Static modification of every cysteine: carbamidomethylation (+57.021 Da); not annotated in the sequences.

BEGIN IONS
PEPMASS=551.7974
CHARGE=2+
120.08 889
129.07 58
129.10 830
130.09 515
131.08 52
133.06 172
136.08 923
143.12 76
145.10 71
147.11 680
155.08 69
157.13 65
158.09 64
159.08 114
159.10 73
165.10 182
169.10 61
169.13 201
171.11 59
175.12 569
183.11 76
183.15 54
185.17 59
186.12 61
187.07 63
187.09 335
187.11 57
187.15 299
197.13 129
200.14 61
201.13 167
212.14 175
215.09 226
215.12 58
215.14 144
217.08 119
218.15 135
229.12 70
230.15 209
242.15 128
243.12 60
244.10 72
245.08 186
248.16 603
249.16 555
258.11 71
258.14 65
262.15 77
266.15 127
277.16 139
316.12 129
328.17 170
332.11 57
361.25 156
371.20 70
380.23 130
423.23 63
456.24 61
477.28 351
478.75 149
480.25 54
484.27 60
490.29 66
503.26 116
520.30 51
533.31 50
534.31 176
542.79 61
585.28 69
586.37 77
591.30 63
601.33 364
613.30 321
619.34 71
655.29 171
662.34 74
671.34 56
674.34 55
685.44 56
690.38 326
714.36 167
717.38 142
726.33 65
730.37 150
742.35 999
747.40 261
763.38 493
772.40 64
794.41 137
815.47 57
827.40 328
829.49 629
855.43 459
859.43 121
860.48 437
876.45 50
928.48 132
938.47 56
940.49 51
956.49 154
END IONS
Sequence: no reliable match
Precursor neutral mass: 1101.580 Da

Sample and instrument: Biological source: Arabidopsis thaliana. Recorded for this sample: strain: Col-0; genotype: wild type; material: seedlings (cotyledons); treatment: lincomycin; time: 6 days after sowing; extract: soluble protein fraction. Digestion was done with trypsin. Which instrument? Q Exactive.